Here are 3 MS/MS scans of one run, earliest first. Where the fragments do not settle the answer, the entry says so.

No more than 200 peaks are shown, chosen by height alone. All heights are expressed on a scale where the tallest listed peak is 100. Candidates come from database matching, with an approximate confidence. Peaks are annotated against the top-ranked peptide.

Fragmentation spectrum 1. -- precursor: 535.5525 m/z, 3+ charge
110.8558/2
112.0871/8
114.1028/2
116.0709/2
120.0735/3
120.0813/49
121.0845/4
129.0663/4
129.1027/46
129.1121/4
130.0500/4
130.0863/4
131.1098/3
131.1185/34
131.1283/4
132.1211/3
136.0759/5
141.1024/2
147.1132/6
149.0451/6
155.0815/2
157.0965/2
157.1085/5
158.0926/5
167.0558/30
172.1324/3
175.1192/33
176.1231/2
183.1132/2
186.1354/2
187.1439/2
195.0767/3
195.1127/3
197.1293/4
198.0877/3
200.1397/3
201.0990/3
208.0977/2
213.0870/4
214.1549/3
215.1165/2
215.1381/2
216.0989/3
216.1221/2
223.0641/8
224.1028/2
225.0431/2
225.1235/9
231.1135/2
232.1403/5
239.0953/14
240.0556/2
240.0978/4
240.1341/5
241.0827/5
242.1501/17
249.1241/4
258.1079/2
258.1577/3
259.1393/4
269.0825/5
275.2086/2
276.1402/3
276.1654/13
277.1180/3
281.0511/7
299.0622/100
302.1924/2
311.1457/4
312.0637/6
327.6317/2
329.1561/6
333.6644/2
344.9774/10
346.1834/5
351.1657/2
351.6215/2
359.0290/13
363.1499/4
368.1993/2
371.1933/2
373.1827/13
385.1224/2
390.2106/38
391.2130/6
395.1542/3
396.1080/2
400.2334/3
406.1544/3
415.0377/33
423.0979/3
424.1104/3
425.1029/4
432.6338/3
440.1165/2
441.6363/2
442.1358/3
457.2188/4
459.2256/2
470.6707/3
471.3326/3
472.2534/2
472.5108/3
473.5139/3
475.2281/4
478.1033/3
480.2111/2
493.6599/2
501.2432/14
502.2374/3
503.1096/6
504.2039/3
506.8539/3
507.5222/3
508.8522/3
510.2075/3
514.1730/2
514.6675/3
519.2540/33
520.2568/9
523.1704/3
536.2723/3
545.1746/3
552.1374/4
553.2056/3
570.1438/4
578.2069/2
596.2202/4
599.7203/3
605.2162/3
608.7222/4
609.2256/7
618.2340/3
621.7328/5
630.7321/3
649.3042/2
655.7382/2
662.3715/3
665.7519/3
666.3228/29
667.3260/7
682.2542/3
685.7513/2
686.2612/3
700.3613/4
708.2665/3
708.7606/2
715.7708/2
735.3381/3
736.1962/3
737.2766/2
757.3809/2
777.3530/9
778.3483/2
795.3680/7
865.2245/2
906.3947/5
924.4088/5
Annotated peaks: 175.1192 (y1 +R); 276.1654 (y2 +T); 390.2106 (y3 +N); 519.2540 (y4 +E); 666.3228 (y5 +F); 333.6644 (y5 2+); 795.3680 (y6 +E); 924.4088 (y7 +E); 682.2542 (y10 2+ +E(fe)KE); 242.1501 (b2 +IQ); 715.7708 (b11 2+); 157.1085 (y1-H2O); 158.0926 (y1-NH3); 258.1577 (y2-H2O); 259.1393 (y2-NH3); 373.1827 (y3-NH3); 501.2432 (y4-H2O); 777.3530 (y6-H2O); 906.3947 (y7-H2O); 737.2766 (y11-H2O 2+); 225.1235 (b2-NH3); 214.1549 (a2); 396.1080 (a3); 112.0871 (imm R-NH3); 120.0813 (imm F); 121.0845 (imm F isotope); 176.1231 (y1 isotope); 391.2130 (y3 isotope); 520.2568 (y4 isotope); 667.3260 (y5 isotope)
Peptide: IQEKEEEFENTR plus an iron(III) ion in place of three protons (+52.911 Da), site not determined
Posterior probability: 90%

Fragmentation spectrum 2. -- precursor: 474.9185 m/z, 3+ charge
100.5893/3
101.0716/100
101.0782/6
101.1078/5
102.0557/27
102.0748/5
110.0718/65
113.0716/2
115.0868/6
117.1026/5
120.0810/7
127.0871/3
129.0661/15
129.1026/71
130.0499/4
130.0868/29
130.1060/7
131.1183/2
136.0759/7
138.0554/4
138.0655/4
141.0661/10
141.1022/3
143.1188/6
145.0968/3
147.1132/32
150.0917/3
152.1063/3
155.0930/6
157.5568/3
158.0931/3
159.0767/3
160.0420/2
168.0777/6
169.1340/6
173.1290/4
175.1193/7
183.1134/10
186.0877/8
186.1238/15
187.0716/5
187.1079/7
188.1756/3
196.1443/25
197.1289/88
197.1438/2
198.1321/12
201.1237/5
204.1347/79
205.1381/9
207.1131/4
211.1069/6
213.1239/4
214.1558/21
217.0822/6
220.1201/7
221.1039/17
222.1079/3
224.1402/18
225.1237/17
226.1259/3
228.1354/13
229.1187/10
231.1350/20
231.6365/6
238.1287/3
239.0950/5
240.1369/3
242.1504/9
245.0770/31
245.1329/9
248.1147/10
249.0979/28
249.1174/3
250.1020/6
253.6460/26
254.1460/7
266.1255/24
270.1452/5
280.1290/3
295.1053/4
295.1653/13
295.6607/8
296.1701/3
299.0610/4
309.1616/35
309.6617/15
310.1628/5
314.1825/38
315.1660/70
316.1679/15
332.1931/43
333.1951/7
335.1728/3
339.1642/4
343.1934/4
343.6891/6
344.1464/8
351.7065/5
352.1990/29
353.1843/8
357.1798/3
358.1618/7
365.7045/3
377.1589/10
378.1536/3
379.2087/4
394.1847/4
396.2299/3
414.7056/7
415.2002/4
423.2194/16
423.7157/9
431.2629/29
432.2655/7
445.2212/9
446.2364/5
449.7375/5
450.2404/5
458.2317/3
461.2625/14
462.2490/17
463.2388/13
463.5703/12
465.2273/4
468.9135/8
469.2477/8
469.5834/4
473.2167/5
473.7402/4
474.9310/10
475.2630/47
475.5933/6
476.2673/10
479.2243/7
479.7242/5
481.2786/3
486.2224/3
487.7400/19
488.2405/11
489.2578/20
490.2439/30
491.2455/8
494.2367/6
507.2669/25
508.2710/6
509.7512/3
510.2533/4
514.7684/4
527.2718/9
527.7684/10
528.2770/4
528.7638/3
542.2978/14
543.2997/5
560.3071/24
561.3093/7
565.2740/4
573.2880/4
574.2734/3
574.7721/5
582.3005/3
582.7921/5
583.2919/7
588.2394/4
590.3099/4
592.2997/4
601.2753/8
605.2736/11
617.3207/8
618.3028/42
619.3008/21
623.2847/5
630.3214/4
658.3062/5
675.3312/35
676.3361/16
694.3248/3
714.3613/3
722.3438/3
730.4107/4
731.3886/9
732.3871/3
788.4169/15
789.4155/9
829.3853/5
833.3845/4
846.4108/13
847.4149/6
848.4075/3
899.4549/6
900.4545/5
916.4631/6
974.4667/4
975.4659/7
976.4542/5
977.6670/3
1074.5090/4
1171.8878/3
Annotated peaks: 147.1132 (y1 +K); 204.1347 (y2 +G); 332.1931 (y3 +Q); 431.2629 (y4 +V); 560.3071 (y5 +E); 675.3312 (y6 +N(deam)); 788.4169 (y7 +L); 527.2718 (y9 2+ +HQ); 242.1504 (b2 +QL); 507.2669 (b4 +QH); 129.1026 (y1-H2O); 130.0868 (y1-NH3); 186.1238 (y2-H2O); 187.1079 (y2-NH3); 314.1825 (y3-H2O); 315.1660 (y3-NH3); 542.2978 (y5-H2O); 658.3062 (y6-NH3); 899.4549 (y8-NH3); 449.7375 (y8-H2O 2+); 582.3005 (y10-H2O 2+); 582.7921 (y10-NH3 2+); 224.1402 (b2-H2O); 225.1237 (b2-NH3); 352.1990 (b3-H2O); 353.1843 (b3-NH3); 489.2578 (b4-H2O); 490.2439 (b4-NH3); 245.1329 (b4-H2O 2+); 617.3207 (b5-H2O); 618.3028 (b5-NH3); 309.1616 (b5-H2O 2+); 731.3886 (b6-NH3); 365.7045 (b6-H2O 2+); 846.4108 (b7-NH3); 423.2194 (b7-H2O 2+); 974.4667 (b8-H2O); 487.7400 (b8-H2O 2+); 101.0716 (a1); 214.1558 (a2); 468.9135 (precursor-H2O 3+); 158.0931 (internal-QG-CO); 186.0877 (internal-QG); 201.1237 (internal-LN(deam)-CO); 217.0822 (internal-N(deam)E-CO); 228.1354 (internal-VQ); 229.1187 (internal-LN(deam)); 238.1287 (internal-QH-CO); 245.0770 (internal-N(deam)E); 266.1255 (internal-QH); 344.1464 (internal-N(deam)EV); 357.1798 (internal-QLN(deam)); 358.1618 (internal-LN(deam)E); 379.2087 (internal-LQH); 394.1847 (internal-QHQ); 486.2224 (internal-QLN(deam)E); 494.2367 (internal-HQLN(deam)); 101.1078 (imm K); 102.0557 (imm E); 110.0718 (imm H); 130.1060 (y1-H2O isotope); 205.1381 (y2 isotope); 226.1259 (b2-NH3 isotope); 309.6617 (b5-H2O 2+ isotope); 310.1628 (b5-H2O 2+ 2nd isotope); 316.1679 (y3-NH3 isotope); 333.1951 (y3 isotope); 432.2655 (y4 isotope); 450.2404 (y8-H2O 2+ isotope); 469.2477 (precursor-H2O 3+ isotope); 469.5834 (precursor-H2O 3+ 2nd isotope); 488.2405 (b8-H2O 2+ isotope); 491.2455 (b4-NH3 isotope); 508.2710 (b4 isotope); 527.7684 (y9 2+ isotope); 543.2997 (y5-H2O isotope); 561.3093 (y5 isotope); 583.2919 (y10-NH3 2+ isotope); 619.3008 (b5-NH3 isotope); 676.3361 (y6 isotope); 732.3871 (b6-NH3 isotope); 789.4155 (y7 isotope); 847.4149 (b7-NH3 isotope); 900.4545 (y8-NH3 isotope)
Peptide: QLQHQLN(deam)EVQGK
Posterior probability: 99%
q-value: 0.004

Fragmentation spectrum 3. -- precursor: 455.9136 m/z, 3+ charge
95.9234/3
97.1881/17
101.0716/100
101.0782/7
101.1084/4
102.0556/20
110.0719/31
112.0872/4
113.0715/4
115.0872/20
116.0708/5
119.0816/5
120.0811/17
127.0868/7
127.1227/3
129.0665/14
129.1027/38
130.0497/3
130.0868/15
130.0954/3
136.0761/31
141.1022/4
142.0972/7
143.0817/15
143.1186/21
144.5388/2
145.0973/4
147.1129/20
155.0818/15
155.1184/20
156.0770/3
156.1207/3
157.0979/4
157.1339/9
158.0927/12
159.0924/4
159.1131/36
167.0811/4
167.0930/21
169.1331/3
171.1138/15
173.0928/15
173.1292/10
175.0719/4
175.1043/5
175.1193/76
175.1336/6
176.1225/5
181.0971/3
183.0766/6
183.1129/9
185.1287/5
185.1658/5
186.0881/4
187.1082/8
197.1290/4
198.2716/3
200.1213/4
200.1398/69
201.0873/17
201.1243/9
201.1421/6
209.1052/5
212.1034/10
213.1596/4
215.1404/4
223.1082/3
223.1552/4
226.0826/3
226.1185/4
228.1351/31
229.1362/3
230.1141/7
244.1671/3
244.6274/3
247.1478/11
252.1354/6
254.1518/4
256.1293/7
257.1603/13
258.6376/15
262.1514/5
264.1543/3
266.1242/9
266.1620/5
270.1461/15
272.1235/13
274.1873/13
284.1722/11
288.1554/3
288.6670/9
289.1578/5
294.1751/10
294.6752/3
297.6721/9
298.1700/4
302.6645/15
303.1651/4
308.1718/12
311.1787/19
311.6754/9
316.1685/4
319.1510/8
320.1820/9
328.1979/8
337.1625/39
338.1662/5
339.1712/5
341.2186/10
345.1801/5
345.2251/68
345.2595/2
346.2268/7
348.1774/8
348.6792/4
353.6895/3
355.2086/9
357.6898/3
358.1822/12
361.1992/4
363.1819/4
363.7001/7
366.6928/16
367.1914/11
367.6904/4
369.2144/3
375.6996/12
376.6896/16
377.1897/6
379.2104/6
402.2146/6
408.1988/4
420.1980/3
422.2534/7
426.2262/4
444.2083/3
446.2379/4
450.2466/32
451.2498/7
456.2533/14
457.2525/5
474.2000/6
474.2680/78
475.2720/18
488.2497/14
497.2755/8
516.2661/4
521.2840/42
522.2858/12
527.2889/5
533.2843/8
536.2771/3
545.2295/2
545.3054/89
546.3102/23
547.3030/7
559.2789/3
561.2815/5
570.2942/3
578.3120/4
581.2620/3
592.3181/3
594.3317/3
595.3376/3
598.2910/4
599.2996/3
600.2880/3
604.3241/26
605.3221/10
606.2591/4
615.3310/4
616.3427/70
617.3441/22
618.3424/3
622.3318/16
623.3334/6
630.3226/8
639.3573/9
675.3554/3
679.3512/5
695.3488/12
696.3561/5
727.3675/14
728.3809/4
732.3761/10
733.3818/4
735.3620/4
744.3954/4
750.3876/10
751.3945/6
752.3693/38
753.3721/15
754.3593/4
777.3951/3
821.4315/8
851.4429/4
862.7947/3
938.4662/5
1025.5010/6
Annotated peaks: 147.1129 (y1 +K); 284.1722 (y2 +H); 355.2086 (y3 +A); 598.2910 (y5 +NE); 695.3488 (y6 +P); 348.1774 (y6 2+); 752.3693 (y7 +G); 376.6896 (y7 2+); 851.4429 (y8 +V); 426.2262 (y8 2+); 938.4662 (y9 +S); 1025.5010 (y10 +S); 129.0665 (b1 +(cam)-A); 228.1351 (b2 +V); 341.2186 (b3 +L); 129.1027 (y1-H2O); 130.0868 (y1-NH3); 266.1620 (y2-H2O); 561.2815 (y11-NH3 2+); 497.2755 (b5-H2O); 101.0716 (a1); 200.1398 (a2); 254.1518 (internal-VGP); 270.1461 (internal-LSS-H2O); 288.1554 (internal-LSS); 101.1084 (imm K); 102.0556 (imm E); 110.0719 (imm H); 201.1421 (a2 isotope); 229.1362 (b2 isotope); 348.6792 (y6 2+ isotope); 377.1897 (y7 2+ isotope); 599.2996 (y5 isotope); 696.3561 (y6 isotope); 753.3721 (y7 isotope)
Peptide: (cam)-AVLSSVGPNEAHK
Posterior probability: 70%

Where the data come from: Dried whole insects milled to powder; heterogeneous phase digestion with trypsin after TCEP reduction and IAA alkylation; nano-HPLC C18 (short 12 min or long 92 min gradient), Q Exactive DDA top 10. Conditions of this sample: material: dried whole insect powder. Digestion enzyme: trypsin. Data were collected on Q Exactive HF.